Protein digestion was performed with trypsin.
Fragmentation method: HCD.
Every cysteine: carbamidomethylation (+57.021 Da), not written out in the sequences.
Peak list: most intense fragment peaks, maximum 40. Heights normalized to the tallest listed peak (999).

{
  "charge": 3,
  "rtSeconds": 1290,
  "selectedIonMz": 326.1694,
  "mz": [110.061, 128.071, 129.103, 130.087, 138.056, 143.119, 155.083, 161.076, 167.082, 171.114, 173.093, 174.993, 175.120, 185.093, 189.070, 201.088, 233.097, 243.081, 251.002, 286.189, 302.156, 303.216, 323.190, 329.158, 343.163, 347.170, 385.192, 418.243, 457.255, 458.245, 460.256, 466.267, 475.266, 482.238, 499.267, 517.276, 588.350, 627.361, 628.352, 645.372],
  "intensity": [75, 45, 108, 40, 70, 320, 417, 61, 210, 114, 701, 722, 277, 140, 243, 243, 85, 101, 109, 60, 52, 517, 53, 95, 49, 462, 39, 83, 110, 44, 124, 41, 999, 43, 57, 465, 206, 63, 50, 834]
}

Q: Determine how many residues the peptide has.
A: The peptide is 9 residues long.

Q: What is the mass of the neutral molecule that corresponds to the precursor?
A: That works out to 975.486 Da: (m/z − 1.00728) × 3.

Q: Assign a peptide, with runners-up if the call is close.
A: AEMGLGDRK
How sure: 0.99

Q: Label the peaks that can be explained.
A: y1-H2O 129.10, y1-NH3 130.09, internal-GL-CO 143.12, internal-MG-CO 161.08, internal-GL 171.11, a2 173.09, internal-MG 189.07, b2 201.09, y2-NH3 286.19, internal-MGL 302.16, y2 303.22, y6(2+) 323.19, internal-GDR 329.16, internal-GLGD 343.16, y3 418.24, y4-H2O 457.26, y4 475.27, y5 588.35, y6-H2O 627.36, y6 645.37